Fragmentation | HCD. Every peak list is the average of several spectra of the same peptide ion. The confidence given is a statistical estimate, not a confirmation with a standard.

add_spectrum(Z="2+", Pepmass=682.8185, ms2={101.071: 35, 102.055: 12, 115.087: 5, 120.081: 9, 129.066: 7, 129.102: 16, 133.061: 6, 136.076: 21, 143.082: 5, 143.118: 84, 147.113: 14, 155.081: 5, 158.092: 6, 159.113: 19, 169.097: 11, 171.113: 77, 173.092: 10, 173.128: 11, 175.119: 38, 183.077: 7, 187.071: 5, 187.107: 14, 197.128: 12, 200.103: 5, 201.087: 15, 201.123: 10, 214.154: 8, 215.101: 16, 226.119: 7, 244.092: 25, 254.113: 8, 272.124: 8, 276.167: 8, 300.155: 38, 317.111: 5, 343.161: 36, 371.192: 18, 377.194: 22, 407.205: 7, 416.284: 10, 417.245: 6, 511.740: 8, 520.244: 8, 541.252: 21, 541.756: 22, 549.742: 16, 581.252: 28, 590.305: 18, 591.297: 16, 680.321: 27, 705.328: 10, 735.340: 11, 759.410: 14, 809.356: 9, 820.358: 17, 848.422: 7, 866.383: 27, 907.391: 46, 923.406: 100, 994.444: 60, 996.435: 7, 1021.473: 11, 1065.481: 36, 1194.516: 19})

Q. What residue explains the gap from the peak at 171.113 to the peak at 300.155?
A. The difference is 129.042, which corresponds to glutamate (E), residue mass 129.043.

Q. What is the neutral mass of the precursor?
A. 1363.622 Da, from (m/z − 1.00728) × 2.

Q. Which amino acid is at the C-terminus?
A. Arginine (R)

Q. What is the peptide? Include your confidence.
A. AVEAAGGEVC(pam)MTR
ID confidence: 0.99

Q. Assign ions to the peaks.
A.
internal AG-CO: 101.071
immonium E: 102.055
internal AA-CO: 115.087
internal AG: 129.066
internal AA: 143.082
a(2): 143.118
y(1)-NH3: 158.092
b(2): 171.113
internal EA-CO: 173.092
y(1): 175.119
internal EA-H2O: 183.077
internal GE: 187.071
internal AAG: 200.103
internal EA: 201.087
internal GGE: 244.092
internal EAA-H2O: 254.113
internal EAA: 272.124
y(2): 276.167
b(3): 300.155
internal GGEV: 343.161
b(4): 371.192
y(3): 407.205
y(4): 581.252
y(5): 680.321
y(6): 809.356
y(7): 866.383
y(8): 923.406
y(9): 994.444
y(10): 1065.481
y(11): 1194.516